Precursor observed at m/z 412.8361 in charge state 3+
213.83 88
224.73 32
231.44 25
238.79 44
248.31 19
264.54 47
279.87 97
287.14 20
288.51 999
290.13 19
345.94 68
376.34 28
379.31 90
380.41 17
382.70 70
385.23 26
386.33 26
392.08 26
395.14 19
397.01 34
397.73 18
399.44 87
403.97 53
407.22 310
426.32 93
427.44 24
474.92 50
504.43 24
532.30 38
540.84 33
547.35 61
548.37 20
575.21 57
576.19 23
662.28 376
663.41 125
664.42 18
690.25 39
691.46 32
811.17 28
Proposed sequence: [TMT6plex]-C[Methylthio]PADC[Methylthio]HNR [high]
Modifications: a TMT 6/10/11-plex tag on the N-terminus, methylthio (MMTS) blocking on C1 and methylthio (MMTS) blocking on C5
Elemental formula: C44[13C]4H78N15[15N]O14S4
Calculated mass: 1235.4871 Da
Precursor mass error: -0.5 ppm
Matched intensity: 76%
Cleavages seen: 5 of 7
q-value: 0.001
Source protein: Tenascin (TNC, P24821)
Location: 377-384
Protein's organism: Homo sapiens
Measured neutral mass: 1235.486 Da
Residues the ladder does not order: P2-A3, N7-R8
Ion assignments:
y_3^2 213.83
y_4-NH3^2 279.87
y_4^2 288.51
b_1 379.31
b_1 isotope 380.41
prec-H2O^3 407.22
y_3 426.32
y_3 isotope 427.44
b_6^2 474.92
b_3 547.35
b_3 isotope 548.37
y_4 575.21
y_4 isotope 576.19
b_4 662.28
b_4 isotope 663.41
y_5 690.25
b_5 811.17

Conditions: The sample originates from Homo sapiens. Peptides were generated by digestion with trypsin. Mass spectrometer Orbitrap Fusion Lumos, fragmentation CID. Fragments were measured at unit resolution, so match them within 0.5 m/z.